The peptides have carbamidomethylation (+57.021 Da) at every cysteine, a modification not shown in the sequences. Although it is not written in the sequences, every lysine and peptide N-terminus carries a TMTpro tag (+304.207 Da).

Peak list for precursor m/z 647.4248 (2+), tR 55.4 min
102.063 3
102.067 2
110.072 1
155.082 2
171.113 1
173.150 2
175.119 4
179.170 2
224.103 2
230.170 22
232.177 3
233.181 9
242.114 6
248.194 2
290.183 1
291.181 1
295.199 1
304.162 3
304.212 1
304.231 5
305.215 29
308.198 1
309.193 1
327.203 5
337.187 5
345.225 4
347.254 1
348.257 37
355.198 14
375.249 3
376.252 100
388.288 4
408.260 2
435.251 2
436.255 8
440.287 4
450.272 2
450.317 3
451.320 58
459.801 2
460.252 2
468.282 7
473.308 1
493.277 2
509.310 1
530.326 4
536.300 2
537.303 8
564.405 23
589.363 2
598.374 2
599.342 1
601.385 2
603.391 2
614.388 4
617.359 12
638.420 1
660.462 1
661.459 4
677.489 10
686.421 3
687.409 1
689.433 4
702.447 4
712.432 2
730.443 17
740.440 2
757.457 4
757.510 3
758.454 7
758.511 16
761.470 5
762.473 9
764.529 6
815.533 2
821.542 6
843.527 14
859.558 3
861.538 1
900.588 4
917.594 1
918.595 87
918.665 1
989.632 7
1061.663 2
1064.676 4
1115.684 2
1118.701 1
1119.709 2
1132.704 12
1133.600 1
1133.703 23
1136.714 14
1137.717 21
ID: APGSLIK 99%
Modified residues: only the fixed ones
Calculated mass: 1292.8313 Da
Explained intensity: 60%
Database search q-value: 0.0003
Protein match: Polypeptide N-acetylgalactosaminyltransferase 2 (GALNT2, Q10471)
Protein's organism: Homo sapiens
Annotation: y1 = 451.32; y2 = 564.41; y3 = 677.49; y5 = 821.54; y6 = 918.60; y6^2+ = 459.80; b1 = 376.25; b2 = 473.31; b3 = 530.33; b4 = 617.36; b5 = 730.44; b6 = 843.53; y3-NH3 = 660.46; y6-H2O = 900.59; b4-H2O = 599.34; b5-H2O = 712.43; a1 = 348.26; a4 = 589.36; a5 = 702.45; a6 = 815.53; precursor-H2O^2+ = 638.42; internal PG = 155.08; internal PGS-H2O = 224.10; internal PGS = 242.11; internal PGSL = 355.20; internal PGSLI = 468.28; intact tag = 305.22

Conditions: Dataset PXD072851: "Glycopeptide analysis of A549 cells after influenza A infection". The sample: organism: Homo sapiens; influenza A virus; strain: A549; material: cells; fraction: F14. The digest was prepared with trypsin. For these spectra the fragmentation method was HCD.